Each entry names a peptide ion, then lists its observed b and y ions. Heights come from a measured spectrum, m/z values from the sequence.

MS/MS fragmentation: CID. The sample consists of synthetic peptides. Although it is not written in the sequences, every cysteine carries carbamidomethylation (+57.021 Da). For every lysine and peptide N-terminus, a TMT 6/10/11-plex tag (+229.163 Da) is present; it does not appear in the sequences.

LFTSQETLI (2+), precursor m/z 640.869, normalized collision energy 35
mz: 343.254 | RelativeIntensity: 749 | ion: b1,
mz: 346.234 | RelativeIntensity: 500 | ion: y3,
mz: 475.276 | RelativeIntensity: 250 | ion: y4,
mz: 591.370 | RelativeIntensity: 250 | ion: b3,
mz: 935.504 | RelativeIntensity: 250 | ion: b6,
mz: 1036.551 | RelativeIntensity: 999 | ion: b7

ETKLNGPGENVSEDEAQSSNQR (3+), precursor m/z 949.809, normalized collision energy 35
mz: 359.213 | RelativeIntensity: 60 | ion: b1,
mz: 360.175 | RelativeIntensity: 20 | ion: y6++,
mz: 409.263 | RelativeIntensity: 90 | ion: b3++,
mz: 417.220 | RelativeIntensity: 30 | ion: y3,
mz: 460.260 | RelativeIntensity: 20 | ion: b2,
mz: 465.805 | RelativeIntensity: 100 | ion: b4++,
mz: 504.252 | RelativeIntensity: 90 | ion: y4,
mz: 522.826 | RelativeIntensity: 300 | ion: b5++,
mz: 551.337 | RelativeIntensity: 170 | ion: b6++,
mz: 591.284 | RelativeIntensity: 210 | ion: y5,
mz: 599.863 | RelativeIntensity: 30 | ion: b7++,
mz: 628.374 | RelativeIntensity: 80 | ion: b8++,
mz: 675.300 | RelativeIntensity: 20 | ion: y12++,
mz: 692.895 | RelativeIntensity: 519 | ion: b9++,
mz: 719.343 | RelativeIntensity: 170 | ion: y6,
mz: 732.321 | RelativeIntensity: 30 | ion: y13++,
mz: 749.917 | RelativeIntensity: 999 | ion: b10++,
mz: 790.380 | RelativeIntensity: 450 | ion: y7,
mz: 796.843 | RelativeIntensity: 20 | ion: y14++,
mz: 799.451 | RelativeIntensity: 789 | ion: b11++,
mz: 817.518 | RelativeIntensity: 100 | ion: b3,
mz: 825.354 | RelativeIntensity: 10 | ion: y15++,
mz: 842.967 | RelativeIntensity: 370 | ion: b12++,
mz: 873.880 | RelativeIntensity: 220 | ion: y16++,
mz: 902.391 | RelativeIntensity: 220 | ion: y17++,
mz: 907.488 | RelativeIntensity: 390 | ion: b13++,
mz: 919.423 | RelativeIntensity: 809 | ion: y8,
mz: 930.602 | RelativeIntensity: 140 | ion: b4,
mz: 965.002 | RelativeIntensity: 430 | ion: b14++,
mz: 1015.954 | RelativeIntensity: 70 | ion: y19++,
mz: 1029.523 | RelativeIntensity: 420 | ion: b15++,
mz: 1034.450 | RelativeIntensity: 260 | ion: y9,
mz: 1044.645 | RelativeIntensity: 220 | ion: b5,
mz: 1065.042 | RelativeIntensity: 250 | ion: b16++,
mz: 1101.667 | RelativeIntensity: 130 | ion: b6,
mz: 1129.071 | RelativeIntensity: 250 | ion: b17++,
mz: 1163.492 | RelativeIntensity: 200 | ion: y10,
mz: 1172.587 | RelativeIntensity: 70 | ion: b18++,
mz: 1194.583 | RelativeIntensity: 70 | ion: y20++,
mz: 1198.720 | RelativeIntensity: 50 | ion: b7,
mz: 1216.103 | RelativeIntensity: 70 | ion: b19++,
mz: 1245.107 | RelativeIntensity: 160 | ion: y21++,
mz: 1250.524 | RelativeIntensity: 709 | ion: y11,
mz: 1255.741 | RelativeIntensity: 40 | ion: b8,
mz: 1273.125 | RelativeIntensity: 30 | ion: b20++,
mz: 1337.154 | RelativeIntensity: 480 | ion: b21++,
mz: 1349.593 | RelativeIntensity: 180 | ion: y12,
mz: 1384.784 | RelativeIntensity: 30 | ion: b9,
mz: 1463.636 | RelativeIntensity: 210 | ion: y13,
mz: 1498.827 | RelativeIntensity: 40 | ion: b10,
mz: 1592.678 | RelativeIntensity: 10 | ion: y14,
mz: 1597.895 | RelativeIntensity: 20 | ion: b11,
mz: 1649.700 | RelativeIntensity: 40 | ion: y15,
mz: 1746.753 | RelativeIntensity: 50 | ion: y16,
mz: 1803.774 | RelativeIntensity: 30 | ion: y17,
mz: 1917.817 | RelativeIntensity: 60 | ion: y18,
mz: 1928.997 | RelativeIntensity: 10 | ion: b14

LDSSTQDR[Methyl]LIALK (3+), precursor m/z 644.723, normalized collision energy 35
mz: 343.254 | RelativeIntensity: 80 | ion: b1,
mz: 376.276 | RelativeIntensity: 230 | ion: y1,
mz: 458.281 | RelativeIntensity: 420 | ion: b2,
mz: 478.845 | RelativeIntensity: 989 | ion: y6++,
mz: 489.360 | RelativeIntensity: 220 | ion: y2,
mz: 536.358 | RelativeIntensity: 40 | ion: y7++,
mz: 545.313 | RelativeIntensity: 60 | ion: b3,
mz: 560.397 | RelativeIntensity: 440 | ion: y3,
mz: 573.801 | RelativeIntensity: 120 | ion: b8++,
mz: 600.387 | RelativeIntensity: 100 | ion: y8++,
mz: 630.343 | RelativeIntensity: 220 | ion: b9++,
mz: 632.345 | RelativeIntensity: 80 | ion: b4,
mz: 650.911 | RelativeIntensity: 20 | ion: y9++,
mz: 673.481 | RelativeIntensity: 310 | ion: y4,
mz: 686.885 | RelativeIntensity: 100 | ion: b10++,
mz: 694.427 | RelativeIntensity: 70 | ion: y10++,
mz: 722.404 | RelativeIntensity: 70 | ion: b11++,
mz: 733.393 | RelativeIntensity: 60 | ion: b5,
mz: 737.943 | RelativeIntensity: 999 | ion: y11++,
mz: 778.946 | RelativeIntensity: 90 | ion: b12++,
mz: 786.565 | RelativeIntensity: 280 | ion: y5,
mz: 795.457 | RelativeIntensity: 370 | ion: y12++,
mz: 861.452 | RelativeIntensity: 90 | ion: b6,
mz: 956.682 | RelativeIntensity: 20 | ion: y6,
mz: 976.478 | RelativeIntensity: 470 | ion: b7,
mz: 1372.763 | RelativeIntensity: 20 | ion: b10

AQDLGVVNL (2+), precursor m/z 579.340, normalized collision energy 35
mz: 246.145 | RelativeIntensity: 350 | ion: y2,
mz: 345.213 | RelativeIntensity: 290 | ion: y3,
mz: 429.266 | RelativeIntensity: 30 | ion: b2,
mz: 444.282 | RelativeIntensity: 30 | ion: y4,
mz: 501.303 | RelativeIntensity: 110 | ion: y5,
mz: 544.293 | RelativeIntensity: 60 | ion: b3,
mz: 614.387 | RelativeIntensity: 20 | ion: y6,
mz: 657.377 | RelativeIntensity: 110 | ion: b4,
mz: 714.398 | RelativeIntensity: 70 | ion: b5,
mz: 729.414 | RelativeIntensity: 10 | ion: y7,
mz: 813.467 | RelativeIntensity: 889 | ion: b6,
mz: 912.535 | RelativeIntensity: 999 | ion: b7,
mz: 1026.578 | RelativeIntensity: 20 | ion: b8

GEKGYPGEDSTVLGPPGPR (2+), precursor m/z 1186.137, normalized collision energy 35
mz: 416.234 | RelativeIntensity: 30 | ion: b2,
mz: 523.299 | RelativeIntensity: 50 | ion: y5,
mz: 580.320 | RelativeIntensity: 90 | ion: y6,
mz: 693.404 | RelativeIntensity: 60 | ion: y7,
mz: 696.364 | RelativeIntensity: 20 | ion: b9++,
mz: 773.492 | RelativeIntensity: 110 | ion: b3,
mz: 790.404 | RelativeIntensity: 10 | ion: b11++,
mz: 792.473 | RelativeIntensity: 40 | ion: y8,
mz: 830.514 | RelativeIntensity: 150 | ion: b4,
mz: 839.938 | RelativeIntensity: 40 | ion: b12++,
mz: 893.520 | RelativeIntensity: 30 | ion: y9,
mz: 896.480 | RelativeIntensity: 30 | ion: b13++,
mz: 924.991 | RelativeIntensity: 50 | ion: b14++,
mz: 973.517 | RelativeIntensity: 20 | ion: b15++,
mz: 978.523 | RelativeIntensity: 240 | ion: y17++,
mz: 980.552 | RelativeIntensity: 999 | ion: y10,
mz: 993.577 | RelativeIntensity: 420 | ion: b5,
mz: 1043.044 | RelativeIntensity: 60 | ion: y18++,
mz: 1050.554 | RelativeIntensity: 20 | ion: b17++,
mz: 1090.630 | RelativeIntensity: 40 | ion: b6,
mz: 1095.579 | RelativeIntensity: 180 | ion: y11,
mz: 1099.081 | RelativeIntensity: 70 | ion: b18++,
mz: 1147.651 | RelativeIntensity: 50 | ion: b7,
mz: 1224.622 | RelativeIntensity: 20 | ion: y12,
mz: 1276.694 | RelativeIntensity: 150 | ion: b8,
mz: 1281.643 | RelativeIntensity: 70 | ion: y13,
mz: 1378.696 | RelativeIntensity: 709 | ion: y14,
mz: 1391.721 | RelativeIntensity: 869 | ion: b9,
mz: 1478.753 | RelativeIntensity: 20 | ion: b10,
mz: 1541.759 | RelativeIntensity: 80 | ion: y15,
mz: 1579.800 | RelativeIntensity: 40 | ion: b11,
mz: 1598.781 | RelativeIntensity: 230 | ion: y16,
mz: 1678.869 | RelativeIntensity: 100 | ion: b12,
mz: 1791.953 | RelativeIntensity: 150 | ion: b13,
mz: 1848.974 | RelativeIntensity: 130 | ion: b14,
mz: 1946.027 | RelativeIntensity: 10 | ion: b15,
mz: 1956.039 | RelativeIntensity: 50 | ion: y17

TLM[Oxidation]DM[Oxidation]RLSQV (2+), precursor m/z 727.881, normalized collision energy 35
mz: 331.218 | RelativeIntensity: 46 | ion: b1,
mz: 444.302 | RelativeIntensity: 23 | ion: b2,
mz: 505.254 | RelativeIntensity: 23 | ion: b6++,
mz: 561.796 | RelativeIntensity: 23 | ion: b7++,
mz: 605.312 | RelativeIntensity: 46 | ion: b8++,
mz: 669.341 | RelativeIntensity: 186 | ion: b9++,
mz: 706.364 | RelativeIntensity: 999 | ion: b4,
mz: 749.397 | RelativeIntensity: 813 | ion: y6,
mz: 1124.544 | RelativeIntensity: 23 | ion: y9

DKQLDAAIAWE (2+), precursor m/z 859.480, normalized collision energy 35
mz: 334.140 | RelativeIntensity: 20 | ion: y2,
mz: 345.197 | RelativeIntensity: 30 | ion: b1,
mz: 529.816 | RelativeIntensity: 260 | ion: b5++,
mz: 565.335 | RelativeIntensity: 120 | ion: b6++,
mz: 600.853 | RelativeIntensity: 440 | ion: b7++,
mz: 657.395 | RelativeIntensity: 589 | ion: b8++,
mz: 660.335 | RelativeIntensity: 20 | ion: y6,
mz: 692.914 | RelativeIntensity: 999 | ion: b9++,
mz: 702.455 | RelativeIntensity: 10 | ion: b2,
mz: 785.953 | RelativeIntensity: 210 | ion: b10++,
mz: 830.514 | RelativeIntensity: 20 | ion: b3,
mz: 943.598 | RelativeIntensity: 20 | ion: b4,
mz: 1058.625 | RelativeIntensity: 60 | ion: b5,
mz: 1129.662 | RelativeIntensity: 20 | ion: b6,
mz: 1200.699 | RelativeIntensity: 40 | ion: b7,
mz: 1313.783 | RelativeIntensity: 40 | ion: b8,
mz: 1373.763 | RelativeIntensity: 20 | ion: y10,
mz: 1384.820 | RelativeIntensity: 40 | ion: b9

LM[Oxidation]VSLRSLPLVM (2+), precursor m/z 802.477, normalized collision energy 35
mz: 343.254 | RelativeIntensity: 200 | ion: b1,
mz: 459.264 | RelativeIntensity: 100 | ion: y4,
mz: 516.807 | RelativeIntensity: 100 | ion: b7++,
mz: 572.348 | RelativeIntensity: 50 | ion: y5,
mz: 573.349 | RelativeIntensity: 150 | ion: b8++,
mz: 589.358 | RelativeIntensity: 100 | ion: b3,
mz: 621.876 | RelativeIntensity: 50 | ion: b9++,
mz: 676.390 | RelativeIntensity: 50 | ion: b4,
mz: 678.418 | RelativeIntensity: 350 | ion: b10++,
mz: 727.952 | RelativeIntensity: 999 | ion: b11++,
mz: 789.474 | RelativeIntensity: 50 | ion: b5,
mz: 1015.597 | RelativeIntensity: 150 | ion: y9,
mz: 1114.665 | RelativeIntensity: 100 | ion: y10,
mz: 1145.691 | RelativeIntensity: 150 | ion: b8,
mz: 1261.701 | RelativeIntensity: 150 | ion: y11

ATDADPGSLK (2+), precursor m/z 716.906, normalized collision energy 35
mz: 301.207 | RelativeIntensity: 20 | ion: b1,
mz: 376.276 | RelativeIntensity: 80 | ion: y1,
mz: 402.255 | RelativeIntensity: 20 | ion: b2,
mz: 489.360 | RelativeIntensity: 30 | ion: y2,
mz: 516.282 | RelativeIntensity: 10 | ion: y8++,
mz: 517.282 | RelativeIntensity: 260 | ion: b3,
mz: 576.392 | RelativeIntensity: 20 | ion: y3,
mz: 588.319 | RelativeIntensity: 50 | ion: b4,
mz: 633.413 | RelativeIntensity: 20 | ion: y4,
mz: 730.466 | RelativeIntensity: 999 | ion: y5,
mz: 845.493 | RelativeIntensity: 30 | ion: y6,
mz: 916.530 | RelativeIntensity: 140 | ion: y7,
mz: 944.452 | RelativeIntensity: 10 | ion: b8,
mz: 1031.557 | RelativeIntensity: 20 | ion: y8,
mz: 1057.536 | RelativeIntensity: 20 | ion: b9,
mz: 1132.605 | RelativeIntensity: 30 | ion: y9

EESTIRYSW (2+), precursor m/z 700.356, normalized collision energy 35
mz: 205.097 | RelativeIntensity: 40 | ion: y1,
mz: 292.129 | RelativeIntensity: 140 | ion: y2,
mz: 359.213 | RelativeIntensity: 340 | ion: b1,
mz: 455.193 | RelativeIntensity: 40 | ion: y3,
mz: 473.264 | RelativeIntensity: 999 | ion: b6++,
mz: 488.255 | RelativeIntensity: 539 | ion: b2,
mz: 554.795 | RelativeIntensity: 160 | ion: b7++,
mz: 575.287 | RelativeIntensity: 200 | ion: b3,
mz: 598.311 | RelativeIntensity: 899 | ion: b8++,
mz: 611.294 | RelativeIntensity: 120 | ion: y4,
mz: 676.335 | RelativeIntensity: 440 | ion: b4,
mz: 724.378 | RelativeIntensity: 80 | ion: y5,
mz: 789.419 | RelativeIntensity: 320 | ion: b5,
mz: 825.425 | RelativeIntensity: 100 | ion: y6,
mz: 912.457 | RelativeIntensity: 500 | ion: y7,
mz: 945.520 | RelativeIntensity: 40 | ion: b6,
mz: 1041.500 | RelativeIntensity: 380 | ion: y8,
mz: 1195.616 | RelativeIntensity: 20 | ion: b8

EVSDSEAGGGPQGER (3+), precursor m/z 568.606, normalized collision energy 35
mz: 175.119 | RelativeIntensity: 176 | ion: y1,
mz: 293.651 | RelativeIntensity: 323 | ion: y5++,
mz: 304.162 | RelativeIntensity: 88 | ion: y2,
mz: 322.162 | RelativeIntensity: 235 | ion: y6++,
mz: 350.672 | RelativeIntensity: 294 | ion: y7++,
mz: 359.213 | RelativeIntensity: 118 | ion: b1,
mz: 361.183 | RelativeIntensity: 382 | ion: y3,
mz: 379.183 | RelativeIntensity: 500 | ion: y8++,
mz: 414.702 | RelativeIntensity: 705 | ion: y9++,
mz: 458.281 | RelativeIntensity: 323 | ion: b2,
mz: 479.223 | RelativeIntensity: 118 | ion: y10++,
mz: 489.242 | RelativeIntensity: 206 | ion: y4,
mz: 522.739 | RelativeIntensity: 382 | ion: y11++,
mz: 545.313 | RelativeIntensity: 646 | ion: b3,
mz: 580.252 | RelativeIntensity: 59 | ion: y12++,
mz: 586.294 | RelativeIntensity: 735 | ion: y5,
mz: 623.768 | RelativeIntensity: 147 | ion: y13++,
mz: 643.316 | RelativeIntensity: 588 | ion: y6,
mz: 660.340 | RelativeIntensity: 529 | ion: b4,
mz: 673.303 | RelativeIntensity: 147 | ion: y14++,
mz: 700.337 | RelativeIntensity: 852 | ion: y7,
mz: 747.372 | RelativeIntensity: 147 | ion: b5,
mz: 757.359 | RelativeIntensity: 999 | ion: y8,
mz: 828.396 | RelativeIntensity: 294 | ion: y9,
mz: 876.415 | RelativeIntensity: 500 | ion: b6,
mz: 947.452 | RelativeIntensity: 235 | ion: b7,
mz: 1004.473 | RelativeIntensity: 147 | ion: b8,
mz: 1061.495 | RelativeIntensity: 88 | ion: b9,
mz: 1118.516 | RelativeIntensity: 118 | ion: b10